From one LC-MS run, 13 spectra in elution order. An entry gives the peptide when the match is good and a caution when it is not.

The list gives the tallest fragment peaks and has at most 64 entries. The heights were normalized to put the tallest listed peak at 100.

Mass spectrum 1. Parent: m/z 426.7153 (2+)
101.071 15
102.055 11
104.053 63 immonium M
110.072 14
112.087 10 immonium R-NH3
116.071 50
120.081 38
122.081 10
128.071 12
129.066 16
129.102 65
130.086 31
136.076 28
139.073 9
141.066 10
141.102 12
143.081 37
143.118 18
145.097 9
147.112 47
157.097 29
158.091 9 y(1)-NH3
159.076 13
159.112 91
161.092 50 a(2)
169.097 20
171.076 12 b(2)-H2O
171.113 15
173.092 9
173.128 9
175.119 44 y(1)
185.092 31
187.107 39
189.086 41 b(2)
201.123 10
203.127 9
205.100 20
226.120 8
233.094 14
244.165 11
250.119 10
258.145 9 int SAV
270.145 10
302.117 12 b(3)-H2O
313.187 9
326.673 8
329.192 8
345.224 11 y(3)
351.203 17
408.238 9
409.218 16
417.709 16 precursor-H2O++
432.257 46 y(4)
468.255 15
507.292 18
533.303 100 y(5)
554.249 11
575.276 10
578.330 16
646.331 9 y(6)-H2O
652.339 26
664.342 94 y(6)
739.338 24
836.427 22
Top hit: STMTSAVR, fairly high
Protein: Peroxidase (AXG93_2334s1100, A0A176W6Y1); Residues: 49-56

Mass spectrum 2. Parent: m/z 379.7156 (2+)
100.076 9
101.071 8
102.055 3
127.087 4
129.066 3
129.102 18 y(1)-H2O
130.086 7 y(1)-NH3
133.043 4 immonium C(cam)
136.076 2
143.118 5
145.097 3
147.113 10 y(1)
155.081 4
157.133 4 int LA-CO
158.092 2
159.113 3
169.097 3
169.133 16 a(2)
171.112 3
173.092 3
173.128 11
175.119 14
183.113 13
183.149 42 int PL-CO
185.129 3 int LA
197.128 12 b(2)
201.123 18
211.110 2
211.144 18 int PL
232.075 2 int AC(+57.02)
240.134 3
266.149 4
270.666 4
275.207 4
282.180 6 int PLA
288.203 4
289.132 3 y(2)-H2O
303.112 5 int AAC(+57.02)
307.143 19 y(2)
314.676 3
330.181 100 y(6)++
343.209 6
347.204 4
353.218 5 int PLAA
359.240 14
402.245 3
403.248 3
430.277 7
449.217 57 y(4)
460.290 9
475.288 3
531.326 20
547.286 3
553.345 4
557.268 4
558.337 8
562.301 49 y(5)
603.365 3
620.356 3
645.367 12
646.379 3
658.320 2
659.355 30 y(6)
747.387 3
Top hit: VPLAAC(+57.02)K, fairly high
Likely interfering peptide: LSQALAR/2 at m/z 379.73, with 175.12: y(1), 201.12: b(2), 359.24: y(3), 430.28: y(4), 558.34: y(5), 645.37: y(6)

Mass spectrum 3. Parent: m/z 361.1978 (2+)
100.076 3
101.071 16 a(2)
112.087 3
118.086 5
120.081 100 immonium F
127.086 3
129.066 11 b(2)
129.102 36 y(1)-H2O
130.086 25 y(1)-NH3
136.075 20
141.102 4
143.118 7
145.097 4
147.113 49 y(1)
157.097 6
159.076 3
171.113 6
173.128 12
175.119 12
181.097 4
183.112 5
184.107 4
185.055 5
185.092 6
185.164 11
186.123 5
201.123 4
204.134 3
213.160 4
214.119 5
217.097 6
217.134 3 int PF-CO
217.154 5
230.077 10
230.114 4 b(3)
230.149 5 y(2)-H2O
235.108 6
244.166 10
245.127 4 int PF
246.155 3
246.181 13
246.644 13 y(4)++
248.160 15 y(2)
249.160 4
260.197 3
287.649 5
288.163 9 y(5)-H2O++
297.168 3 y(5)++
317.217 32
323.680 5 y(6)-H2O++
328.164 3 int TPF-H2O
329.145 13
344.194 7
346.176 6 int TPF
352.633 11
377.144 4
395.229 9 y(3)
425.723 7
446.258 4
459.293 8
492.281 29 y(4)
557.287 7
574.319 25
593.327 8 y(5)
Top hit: GATPFTK, medium

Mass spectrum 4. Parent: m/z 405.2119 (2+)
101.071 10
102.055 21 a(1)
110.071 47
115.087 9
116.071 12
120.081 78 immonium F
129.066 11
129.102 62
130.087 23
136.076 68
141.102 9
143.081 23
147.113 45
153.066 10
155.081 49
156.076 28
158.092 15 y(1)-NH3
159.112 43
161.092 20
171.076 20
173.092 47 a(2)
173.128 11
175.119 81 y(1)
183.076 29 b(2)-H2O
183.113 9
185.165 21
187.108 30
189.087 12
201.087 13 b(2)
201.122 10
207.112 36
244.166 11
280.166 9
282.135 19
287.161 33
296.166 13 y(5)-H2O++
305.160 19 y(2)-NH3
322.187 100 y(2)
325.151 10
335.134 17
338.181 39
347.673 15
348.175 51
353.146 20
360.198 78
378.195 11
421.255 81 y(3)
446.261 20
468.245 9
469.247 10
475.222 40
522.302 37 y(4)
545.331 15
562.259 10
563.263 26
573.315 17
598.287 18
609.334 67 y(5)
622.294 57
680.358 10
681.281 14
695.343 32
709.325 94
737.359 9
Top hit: EASTVFR, fairly high
Protein: Uncharacterized protein (AXG93_3524s1170, A0A176WU26); Residues: 883-889

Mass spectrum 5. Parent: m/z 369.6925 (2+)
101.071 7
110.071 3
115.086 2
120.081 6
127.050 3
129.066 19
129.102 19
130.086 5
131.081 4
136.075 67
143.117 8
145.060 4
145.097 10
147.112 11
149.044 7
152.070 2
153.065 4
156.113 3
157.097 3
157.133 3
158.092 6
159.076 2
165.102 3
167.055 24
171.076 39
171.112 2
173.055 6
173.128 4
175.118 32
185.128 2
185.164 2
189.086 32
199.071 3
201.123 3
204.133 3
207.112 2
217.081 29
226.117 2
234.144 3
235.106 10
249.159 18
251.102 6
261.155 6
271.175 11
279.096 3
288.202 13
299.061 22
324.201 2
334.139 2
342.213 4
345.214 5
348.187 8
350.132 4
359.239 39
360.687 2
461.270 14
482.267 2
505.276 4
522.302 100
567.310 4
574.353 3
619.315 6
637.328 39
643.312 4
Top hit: unassigned

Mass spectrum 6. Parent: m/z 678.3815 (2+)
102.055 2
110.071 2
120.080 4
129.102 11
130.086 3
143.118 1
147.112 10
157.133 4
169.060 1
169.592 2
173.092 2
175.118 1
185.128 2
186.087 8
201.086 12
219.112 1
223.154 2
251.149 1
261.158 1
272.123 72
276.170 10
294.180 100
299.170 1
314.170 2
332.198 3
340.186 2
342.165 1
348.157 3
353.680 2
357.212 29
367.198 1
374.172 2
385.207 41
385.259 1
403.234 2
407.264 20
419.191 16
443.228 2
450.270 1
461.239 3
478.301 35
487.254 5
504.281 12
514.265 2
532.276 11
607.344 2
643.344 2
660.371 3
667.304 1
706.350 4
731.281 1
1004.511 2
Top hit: unidentified

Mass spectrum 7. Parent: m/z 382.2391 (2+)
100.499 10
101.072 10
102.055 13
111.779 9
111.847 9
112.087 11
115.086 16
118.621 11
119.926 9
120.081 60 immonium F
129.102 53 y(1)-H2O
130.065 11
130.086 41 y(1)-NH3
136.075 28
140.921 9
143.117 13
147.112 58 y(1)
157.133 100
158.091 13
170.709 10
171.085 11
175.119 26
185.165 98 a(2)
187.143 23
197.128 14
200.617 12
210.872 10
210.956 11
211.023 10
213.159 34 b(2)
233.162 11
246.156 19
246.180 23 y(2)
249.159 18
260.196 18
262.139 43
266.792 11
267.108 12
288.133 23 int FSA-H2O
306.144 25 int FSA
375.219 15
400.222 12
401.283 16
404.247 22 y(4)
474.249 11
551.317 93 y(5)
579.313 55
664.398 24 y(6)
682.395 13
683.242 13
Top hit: VLFSAVK, fairly high

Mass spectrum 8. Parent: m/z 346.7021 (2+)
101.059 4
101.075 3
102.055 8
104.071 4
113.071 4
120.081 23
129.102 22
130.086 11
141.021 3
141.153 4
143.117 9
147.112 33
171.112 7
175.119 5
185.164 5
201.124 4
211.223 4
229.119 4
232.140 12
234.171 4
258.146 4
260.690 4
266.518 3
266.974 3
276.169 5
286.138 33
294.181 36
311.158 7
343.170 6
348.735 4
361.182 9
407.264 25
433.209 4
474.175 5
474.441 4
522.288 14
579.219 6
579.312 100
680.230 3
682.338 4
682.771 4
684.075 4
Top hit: no peptide assigned

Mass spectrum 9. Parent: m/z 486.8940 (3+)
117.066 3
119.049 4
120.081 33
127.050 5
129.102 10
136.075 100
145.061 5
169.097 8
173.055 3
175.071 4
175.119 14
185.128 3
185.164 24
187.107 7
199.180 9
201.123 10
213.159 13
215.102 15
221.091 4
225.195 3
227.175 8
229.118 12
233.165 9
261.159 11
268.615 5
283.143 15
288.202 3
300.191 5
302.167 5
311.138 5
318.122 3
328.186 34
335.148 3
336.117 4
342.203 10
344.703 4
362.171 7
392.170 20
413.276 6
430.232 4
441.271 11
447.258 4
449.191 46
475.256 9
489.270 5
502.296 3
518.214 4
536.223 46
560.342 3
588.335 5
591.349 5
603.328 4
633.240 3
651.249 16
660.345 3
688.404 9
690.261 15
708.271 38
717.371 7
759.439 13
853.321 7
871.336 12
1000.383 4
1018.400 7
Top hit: unknown

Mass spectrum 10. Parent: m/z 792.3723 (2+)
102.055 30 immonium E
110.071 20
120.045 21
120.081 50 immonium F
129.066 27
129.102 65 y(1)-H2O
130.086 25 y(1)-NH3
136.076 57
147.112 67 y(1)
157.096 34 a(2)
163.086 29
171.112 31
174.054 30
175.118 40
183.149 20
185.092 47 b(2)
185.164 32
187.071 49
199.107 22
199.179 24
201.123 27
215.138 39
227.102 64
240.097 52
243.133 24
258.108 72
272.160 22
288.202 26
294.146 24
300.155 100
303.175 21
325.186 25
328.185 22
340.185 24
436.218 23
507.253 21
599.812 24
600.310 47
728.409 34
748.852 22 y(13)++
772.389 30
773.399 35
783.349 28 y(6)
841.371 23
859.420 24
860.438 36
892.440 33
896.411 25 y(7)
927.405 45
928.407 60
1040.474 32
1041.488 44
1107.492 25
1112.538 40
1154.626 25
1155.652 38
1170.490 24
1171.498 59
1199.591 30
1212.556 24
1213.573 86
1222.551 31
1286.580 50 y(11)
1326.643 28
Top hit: SPIGGEFLTDC(+57.02)M(+15.99)LK, medium

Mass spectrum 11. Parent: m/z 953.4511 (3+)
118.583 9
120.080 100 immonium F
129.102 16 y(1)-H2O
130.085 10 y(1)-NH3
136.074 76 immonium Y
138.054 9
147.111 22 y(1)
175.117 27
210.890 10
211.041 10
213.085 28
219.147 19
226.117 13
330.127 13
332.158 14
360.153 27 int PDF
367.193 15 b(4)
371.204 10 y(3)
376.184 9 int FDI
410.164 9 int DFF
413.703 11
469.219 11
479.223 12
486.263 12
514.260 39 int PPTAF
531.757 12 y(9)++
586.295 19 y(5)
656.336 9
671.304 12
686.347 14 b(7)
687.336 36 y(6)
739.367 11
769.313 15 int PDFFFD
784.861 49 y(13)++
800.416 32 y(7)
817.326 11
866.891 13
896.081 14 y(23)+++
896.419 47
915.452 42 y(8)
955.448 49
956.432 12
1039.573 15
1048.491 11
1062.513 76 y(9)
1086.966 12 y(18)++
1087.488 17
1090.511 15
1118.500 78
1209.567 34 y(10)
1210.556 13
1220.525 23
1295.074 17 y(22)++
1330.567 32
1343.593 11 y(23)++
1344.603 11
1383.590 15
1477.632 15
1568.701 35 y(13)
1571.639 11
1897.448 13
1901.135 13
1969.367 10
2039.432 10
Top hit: ATPPTAFPQSEYPDFFFDITNTSHK, fairly high

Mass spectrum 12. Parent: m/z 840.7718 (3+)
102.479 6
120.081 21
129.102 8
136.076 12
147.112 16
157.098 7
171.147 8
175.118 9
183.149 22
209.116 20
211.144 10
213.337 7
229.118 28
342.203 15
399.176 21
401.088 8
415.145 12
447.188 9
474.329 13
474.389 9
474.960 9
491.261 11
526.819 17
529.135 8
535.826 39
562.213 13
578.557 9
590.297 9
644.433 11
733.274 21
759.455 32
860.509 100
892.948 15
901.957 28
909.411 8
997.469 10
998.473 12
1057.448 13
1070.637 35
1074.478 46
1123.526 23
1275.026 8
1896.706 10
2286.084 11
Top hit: no confident match

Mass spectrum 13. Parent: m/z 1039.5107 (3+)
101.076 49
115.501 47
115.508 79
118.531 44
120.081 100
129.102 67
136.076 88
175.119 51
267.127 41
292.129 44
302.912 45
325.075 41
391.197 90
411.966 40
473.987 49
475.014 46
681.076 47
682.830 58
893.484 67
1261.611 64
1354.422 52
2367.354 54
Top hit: no confident match

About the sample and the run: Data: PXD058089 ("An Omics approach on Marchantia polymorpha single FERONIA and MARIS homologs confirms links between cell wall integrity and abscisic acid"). The sample was sourced from Marchantia polymorpha. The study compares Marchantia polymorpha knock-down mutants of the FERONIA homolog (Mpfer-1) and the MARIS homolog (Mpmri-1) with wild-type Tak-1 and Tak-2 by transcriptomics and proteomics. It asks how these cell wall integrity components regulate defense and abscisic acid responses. Recorded for this sample: run type: fraction series; material: thallus with rhizoids; pooled conditions: Tak-1, Tak-2, Mpfer-1, Mpmri-1; extract: strong cation exchange fractionation; fraction: SCX fraction 6. Digestion of the proteins employed trypsin. The peptide ions were fragmented by HCD; the mass spectrometer was Q Exactive Plus.